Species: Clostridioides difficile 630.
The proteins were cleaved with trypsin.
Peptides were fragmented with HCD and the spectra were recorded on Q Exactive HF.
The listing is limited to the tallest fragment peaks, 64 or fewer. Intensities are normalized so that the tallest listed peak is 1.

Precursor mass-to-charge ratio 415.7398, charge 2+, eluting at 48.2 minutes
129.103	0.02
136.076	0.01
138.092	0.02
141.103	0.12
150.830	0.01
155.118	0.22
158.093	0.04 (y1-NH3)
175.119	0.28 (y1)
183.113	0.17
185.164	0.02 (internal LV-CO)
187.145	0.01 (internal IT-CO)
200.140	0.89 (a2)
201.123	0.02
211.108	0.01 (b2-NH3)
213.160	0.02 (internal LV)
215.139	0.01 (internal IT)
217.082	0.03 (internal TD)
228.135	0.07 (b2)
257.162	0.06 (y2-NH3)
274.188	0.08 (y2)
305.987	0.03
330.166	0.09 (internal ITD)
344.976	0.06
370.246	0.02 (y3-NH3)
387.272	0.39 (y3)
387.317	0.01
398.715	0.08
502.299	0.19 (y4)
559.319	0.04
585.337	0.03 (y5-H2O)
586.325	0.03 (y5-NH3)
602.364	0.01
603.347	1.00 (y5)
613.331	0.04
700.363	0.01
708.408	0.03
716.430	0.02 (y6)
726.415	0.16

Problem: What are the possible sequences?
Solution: NITDLVR
How sure: very high, 99%

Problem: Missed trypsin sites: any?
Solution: Count: 0.

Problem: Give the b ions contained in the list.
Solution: b2.

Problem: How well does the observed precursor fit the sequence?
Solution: Since the calculated m/z is 415.7402, the error works out to -0.9 ppm.